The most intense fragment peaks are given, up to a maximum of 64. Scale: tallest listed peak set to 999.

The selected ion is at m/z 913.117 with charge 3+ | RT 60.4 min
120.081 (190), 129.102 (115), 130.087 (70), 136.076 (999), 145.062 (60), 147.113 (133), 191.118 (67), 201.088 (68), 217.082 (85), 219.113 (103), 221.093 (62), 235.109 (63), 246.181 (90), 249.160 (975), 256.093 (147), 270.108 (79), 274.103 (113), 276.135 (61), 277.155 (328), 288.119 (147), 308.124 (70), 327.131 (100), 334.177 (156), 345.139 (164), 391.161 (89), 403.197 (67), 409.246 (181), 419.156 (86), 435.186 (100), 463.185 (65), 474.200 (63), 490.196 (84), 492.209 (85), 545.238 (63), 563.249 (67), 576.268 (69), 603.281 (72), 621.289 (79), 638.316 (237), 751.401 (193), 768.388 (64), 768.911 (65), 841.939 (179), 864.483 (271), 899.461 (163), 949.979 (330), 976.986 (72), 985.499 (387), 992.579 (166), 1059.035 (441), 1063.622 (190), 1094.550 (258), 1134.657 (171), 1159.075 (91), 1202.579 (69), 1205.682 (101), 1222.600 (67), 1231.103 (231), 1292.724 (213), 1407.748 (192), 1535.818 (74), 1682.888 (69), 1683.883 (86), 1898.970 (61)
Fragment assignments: y(7) at 864.483; y(8) +K at 992.579; y(9) +A at 1063.622; y(10) +A at 1134.657; y(11) +A at 1205.682; y(12) +S at 1292.724; y(13) +D at 1407.748; y(14) +Q at 1535.818; y(15) +F at 1682.888; y(15)^2 at 841.939; y(16)^2 +D at 899.461; y(17) +T at 1898.970; y(17)^2 at 949.979; y(18)^2 +A at 985.499; y(19)^2 +F at 1059.035; y(20)^2 +A at 1094.550; y(21)^2 +E at 1159.075; y(22)^2 +S at 1202.579; y(23)^2 +G at 1231.103; b(2) +LY at 277.155; b(3) +G at 334.177; b(6) +SEA at 621.289; y(4)-H2O at 492.209; y(18)-NH3^2 at 976.986; y(23)-NH3^2 at 1222.600; b(4)-H2O at 403.197; b(6)-H2O at 603.281; a(2) at 249.160; int GS at 145.062; int AF-CO at 191.118; int EA at 201.088; int SE at 217.082; int AF at 219.113; int YG at 221.093; int GSE-H2O at 256.093; int SEA-H2O at 270.108; int GSE at 274.103; int FQ at 276.135; int SEA at 288.119; int YGS at 308.124; int GSEA at 345.139; int DFQ at 391.161; int SEAF at 435.186; F immonium at 120.081; Y immonium at 136.076; y(15) 13C at 1683.883
Top hit: LYGSEAFATDFQDSAAAKKLINDYV
Confidence in the match: 98%
Other candidates: -
Mods: none
Chemical formula: C124H185N29O41
Measured neutral mass: 2736.329 Da
Order taken from the database: L1-Y2, K19-V25

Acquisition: This sample is of Homo sapiens origin. The technique used to fragment the peptides was HCD.